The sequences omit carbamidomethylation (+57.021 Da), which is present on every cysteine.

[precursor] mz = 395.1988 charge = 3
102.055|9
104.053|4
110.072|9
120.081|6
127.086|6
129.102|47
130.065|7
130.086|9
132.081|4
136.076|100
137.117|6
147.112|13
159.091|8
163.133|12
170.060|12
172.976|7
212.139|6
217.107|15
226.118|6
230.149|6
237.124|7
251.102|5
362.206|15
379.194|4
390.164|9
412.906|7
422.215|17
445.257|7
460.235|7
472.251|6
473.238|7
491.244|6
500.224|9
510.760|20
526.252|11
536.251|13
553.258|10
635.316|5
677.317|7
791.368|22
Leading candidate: YTKNWETNK - 0.99
Modifications: none
Theoretical neutral mass: 1182.5669 Da
Mass error: +6.4 ppm
Share of listed intensity explained: 59%
Bond coverage: 7 of 8
Observed mass: 1182.575 Da
Marked peaks:
102.055  imm(E)
129.102  y1-H2O
130.086  y1-NH3
136.076  imm(Y)
147.112  y1
159.091  imm(W)
212.139  internal TK-H2O
230.149  internal TK
237.124  a2
362.206  y3
460.235  y7++
473.238  y4-H2O
491.244  y4
510.760  y8++
677.317  y5
791.368  y6

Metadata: Biological source: Homo sapiens. Experimental condition: material: prostate tissue, FFPE radical prostatectomy; extract: whole cell protein extract, FASP digest; method: super-SILAC spike-in, SAX fractionation, Q Exactive. The proteins were cleaved with trypsin. Fragmentation was done with HCD.